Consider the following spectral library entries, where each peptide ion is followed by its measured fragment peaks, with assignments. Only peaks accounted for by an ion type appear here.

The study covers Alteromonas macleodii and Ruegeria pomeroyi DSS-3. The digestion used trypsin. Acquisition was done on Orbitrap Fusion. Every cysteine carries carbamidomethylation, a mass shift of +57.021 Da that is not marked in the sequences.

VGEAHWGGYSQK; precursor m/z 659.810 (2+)
mz:157.098 int:16 <b(2)+>
mz:201.085 int:16 <internal EA>
mz:257.159 int:21 <y(2)-H2O+>
mz:258.144 int:16 <a(3)+>
mz:275.170 int:20 <y(2)+>
mz:362.202 int:23 <y(3)+>
mz:466.242 int:32 <a(5)+>
mz:481.728 int:57 <y(8)++>
mz:494.237 int:69 <b(5)+>
mz:517.249 int:23 <y(9)++>
mz:610.275 int:26 <y(11)++>
mz:639.302 int:59 <y(6)+>
mz:825.387 int:100 <y(7)+>
mz:957.428 int:22 <b(9)+>
mz:962.452 int:26 <y(8)+>
How sure: 0.99